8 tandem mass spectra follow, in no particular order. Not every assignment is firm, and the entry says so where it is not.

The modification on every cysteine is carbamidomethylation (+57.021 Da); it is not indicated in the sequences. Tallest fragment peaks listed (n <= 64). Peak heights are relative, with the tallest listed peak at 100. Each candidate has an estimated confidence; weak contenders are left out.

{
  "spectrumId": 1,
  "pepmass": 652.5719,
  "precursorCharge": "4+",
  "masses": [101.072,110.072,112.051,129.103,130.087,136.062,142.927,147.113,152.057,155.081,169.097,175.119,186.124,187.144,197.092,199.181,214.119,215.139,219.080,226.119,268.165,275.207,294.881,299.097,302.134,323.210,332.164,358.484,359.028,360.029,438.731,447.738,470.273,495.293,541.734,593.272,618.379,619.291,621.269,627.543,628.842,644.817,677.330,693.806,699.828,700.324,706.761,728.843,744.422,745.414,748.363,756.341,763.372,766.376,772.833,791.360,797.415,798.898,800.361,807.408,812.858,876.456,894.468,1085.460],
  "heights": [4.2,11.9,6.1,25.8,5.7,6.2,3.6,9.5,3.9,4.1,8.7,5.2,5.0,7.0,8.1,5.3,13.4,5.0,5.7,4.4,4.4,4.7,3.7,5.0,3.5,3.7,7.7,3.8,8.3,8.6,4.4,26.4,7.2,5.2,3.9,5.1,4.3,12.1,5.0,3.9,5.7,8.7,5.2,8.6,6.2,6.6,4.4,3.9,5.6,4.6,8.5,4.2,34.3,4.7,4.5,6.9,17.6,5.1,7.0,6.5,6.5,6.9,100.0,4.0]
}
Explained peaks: no assignments
Best hit: no peptide assigned

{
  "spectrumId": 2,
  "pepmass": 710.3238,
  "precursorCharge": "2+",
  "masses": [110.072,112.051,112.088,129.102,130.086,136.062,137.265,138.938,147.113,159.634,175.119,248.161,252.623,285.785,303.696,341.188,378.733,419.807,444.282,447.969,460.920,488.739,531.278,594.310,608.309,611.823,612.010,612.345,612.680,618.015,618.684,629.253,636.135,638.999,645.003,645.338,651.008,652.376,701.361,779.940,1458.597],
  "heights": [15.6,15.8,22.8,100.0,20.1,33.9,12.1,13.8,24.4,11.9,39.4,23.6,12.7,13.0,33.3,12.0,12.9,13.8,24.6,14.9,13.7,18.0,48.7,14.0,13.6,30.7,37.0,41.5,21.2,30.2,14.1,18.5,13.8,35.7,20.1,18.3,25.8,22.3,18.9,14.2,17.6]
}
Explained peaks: no assignments
Best hit: unidentified

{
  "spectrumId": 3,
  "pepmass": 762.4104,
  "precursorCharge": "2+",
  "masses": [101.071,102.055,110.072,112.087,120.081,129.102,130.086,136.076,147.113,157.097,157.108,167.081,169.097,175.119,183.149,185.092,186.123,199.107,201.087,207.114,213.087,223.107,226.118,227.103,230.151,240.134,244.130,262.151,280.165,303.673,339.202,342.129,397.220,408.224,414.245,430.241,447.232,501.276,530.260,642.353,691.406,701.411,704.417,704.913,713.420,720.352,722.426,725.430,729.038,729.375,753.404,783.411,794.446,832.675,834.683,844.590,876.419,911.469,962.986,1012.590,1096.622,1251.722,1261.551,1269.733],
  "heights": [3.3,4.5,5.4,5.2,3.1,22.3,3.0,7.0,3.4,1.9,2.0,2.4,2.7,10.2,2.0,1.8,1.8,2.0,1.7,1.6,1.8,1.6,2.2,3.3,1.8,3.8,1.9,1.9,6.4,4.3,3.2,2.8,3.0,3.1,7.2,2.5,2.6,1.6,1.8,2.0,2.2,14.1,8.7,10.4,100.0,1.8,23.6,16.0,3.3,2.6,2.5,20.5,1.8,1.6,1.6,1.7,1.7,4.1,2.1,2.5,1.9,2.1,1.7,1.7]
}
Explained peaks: no assignments
Best hit: unidentified

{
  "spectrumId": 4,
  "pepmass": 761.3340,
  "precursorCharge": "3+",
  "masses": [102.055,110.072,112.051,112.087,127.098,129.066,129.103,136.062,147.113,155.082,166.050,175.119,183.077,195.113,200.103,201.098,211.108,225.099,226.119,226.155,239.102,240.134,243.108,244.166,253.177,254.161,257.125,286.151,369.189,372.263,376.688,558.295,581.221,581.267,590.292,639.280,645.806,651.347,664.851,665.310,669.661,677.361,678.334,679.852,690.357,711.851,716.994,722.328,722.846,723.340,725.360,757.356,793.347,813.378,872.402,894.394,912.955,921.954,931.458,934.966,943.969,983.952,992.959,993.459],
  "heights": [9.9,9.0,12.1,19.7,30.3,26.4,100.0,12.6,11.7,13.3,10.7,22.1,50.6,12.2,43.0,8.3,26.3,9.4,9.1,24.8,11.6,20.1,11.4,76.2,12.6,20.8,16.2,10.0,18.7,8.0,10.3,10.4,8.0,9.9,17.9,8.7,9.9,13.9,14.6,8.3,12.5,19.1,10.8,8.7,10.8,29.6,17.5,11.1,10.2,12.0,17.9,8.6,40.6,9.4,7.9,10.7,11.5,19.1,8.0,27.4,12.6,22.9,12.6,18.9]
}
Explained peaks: no assignments
Best hit: no reliable match

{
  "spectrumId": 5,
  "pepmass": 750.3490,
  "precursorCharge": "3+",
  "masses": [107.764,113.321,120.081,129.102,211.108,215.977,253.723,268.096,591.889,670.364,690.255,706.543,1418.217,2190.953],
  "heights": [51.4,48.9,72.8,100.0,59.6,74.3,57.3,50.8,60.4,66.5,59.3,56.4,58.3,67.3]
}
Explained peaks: no assignments
Best hit: unassigned

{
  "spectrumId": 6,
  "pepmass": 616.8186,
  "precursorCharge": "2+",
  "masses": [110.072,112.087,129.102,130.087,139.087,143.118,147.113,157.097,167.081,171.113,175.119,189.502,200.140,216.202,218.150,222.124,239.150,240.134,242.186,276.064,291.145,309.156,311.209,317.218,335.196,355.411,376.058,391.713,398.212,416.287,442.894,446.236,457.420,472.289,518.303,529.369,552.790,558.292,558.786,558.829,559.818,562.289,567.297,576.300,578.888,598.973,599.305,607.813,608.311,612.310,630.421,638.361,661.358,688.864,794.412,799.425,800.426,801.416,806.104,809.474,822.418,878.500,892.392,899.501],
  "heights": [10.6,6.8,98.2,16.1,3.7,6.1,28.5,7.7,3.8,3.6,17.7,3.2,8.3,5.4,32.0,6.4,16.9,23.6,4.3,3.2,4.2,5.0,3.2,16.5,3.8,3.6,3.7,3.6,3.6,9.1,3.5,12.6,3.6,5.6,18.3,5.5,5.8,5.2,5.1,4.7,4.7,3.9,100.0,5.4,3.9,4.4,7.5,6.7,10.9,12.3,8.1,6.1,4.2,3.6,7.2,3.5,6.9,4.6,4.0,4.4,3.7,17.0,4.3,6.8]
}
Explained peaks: no assignments
Best hit: not identified

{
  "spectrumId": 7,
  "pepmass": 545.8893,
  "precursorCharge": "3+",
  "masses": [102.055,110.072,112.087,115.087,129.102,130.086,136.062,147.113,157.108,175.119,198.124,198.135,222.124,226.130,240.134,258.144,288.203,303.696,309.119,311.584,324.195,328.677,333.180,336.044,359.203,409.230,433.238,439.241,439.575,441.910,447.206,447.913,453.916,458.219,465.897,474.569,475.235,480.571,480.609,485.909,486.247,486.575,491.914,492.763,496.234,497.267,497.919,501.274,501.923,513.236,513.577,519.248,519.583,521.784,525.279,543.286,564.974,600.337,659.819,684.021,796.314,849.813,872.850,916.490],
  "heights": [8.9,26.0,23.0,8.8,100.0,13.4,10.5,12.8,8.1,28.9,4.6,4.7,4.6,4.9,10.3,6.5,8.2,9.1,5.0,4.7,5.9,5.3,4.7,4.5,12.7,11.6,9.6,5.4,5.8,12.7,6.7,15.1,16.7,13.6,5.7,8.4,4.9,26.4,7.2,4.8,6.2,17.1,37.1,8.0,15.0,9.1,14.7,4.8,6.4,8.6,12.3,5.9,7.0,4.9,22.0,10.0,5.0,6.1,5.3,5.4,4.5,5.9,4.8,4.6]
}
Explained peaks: no assignments
Best hit: no confident match

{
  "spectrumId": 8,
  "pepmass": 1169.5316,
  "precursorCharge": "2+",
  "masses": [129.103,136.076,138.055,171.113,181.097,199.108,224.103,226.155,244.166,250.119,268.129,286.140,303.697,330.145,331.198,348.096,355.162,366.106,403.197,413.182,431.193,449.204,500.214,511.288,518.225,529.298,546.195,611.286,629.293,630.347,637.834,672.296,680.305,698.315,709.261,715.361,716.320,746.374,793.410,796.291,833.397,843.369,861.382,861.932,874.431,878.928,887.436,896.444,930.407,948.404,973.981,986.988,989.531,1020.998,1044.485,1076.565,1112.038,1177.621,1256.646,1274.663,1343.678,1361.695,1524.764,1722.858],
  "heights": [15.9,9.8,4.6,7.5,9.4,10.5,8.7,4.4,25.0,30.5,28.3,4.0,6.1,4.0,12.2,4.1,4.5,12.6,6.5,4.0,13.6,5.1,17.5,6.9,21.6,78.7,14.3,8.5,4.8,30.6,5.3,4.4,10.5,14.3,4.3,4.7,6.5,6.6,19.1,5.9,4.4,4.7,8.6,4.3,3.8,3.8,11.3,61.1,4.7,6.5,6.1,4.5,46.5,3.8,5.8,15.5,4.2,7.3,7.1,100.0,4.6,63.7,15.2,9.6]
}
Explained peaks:
244.166	y2 +PK
331.198	y3 +S
529.298	y5 +PT
630.347	y6 +T
793.410	y7 +Y
989.531	y9 +PV
1076.565	y10 +S
1177.621	y11 +T
1274.663	y12 +P
637.834	y12^2
1361.695	y13 +S
1524.764	y14 +Y
1722.858	y16 +PT
861.932	y16^2
1044.485	y19^2 +PTS[Phospho]
449.204	b4
129.103	y1-H2O
226.155	y2-H2O
511.288	y5-H2O
1256.646	y12-H2O
1343.678	y13-H2O
896.444	y17-H3PO4^2
330.145	b3-H2O
431.193	b4-H2O
518.225	b5-H3PO4
716.320	b7-H3PO4
796.291	b7-H2O
171.113	internal-PT-CO
181.097	internal-PT-H2O
199.108	internal-PT
268.129	internal-SPT-H2O
286.140	internal-SPT
348.096	internal-PTS[Phospho]-H2O
366.106	internal-PTS[Phospho]
136.076	Y immonium
Best hit: YSPTS[Phospho]PTYSPTSPVYTPTSPK 95%
Molecular formula: C103H153N22O38P | Precursor error: +1.4 ppm | From protein: DNA-directed RNA polymerase II subunit RPB1 (POLR2A, P24928)

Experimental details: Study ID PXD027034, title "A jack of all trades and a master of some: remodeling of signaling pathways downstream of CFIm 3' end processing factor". The specimen is from Homo sapiens. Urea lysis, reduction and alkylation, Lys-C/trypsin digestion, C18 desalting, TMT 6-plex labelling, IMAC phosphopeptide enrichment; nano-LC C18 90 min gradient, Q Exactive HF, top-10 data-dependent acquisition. Instrument: Q Exactive HF.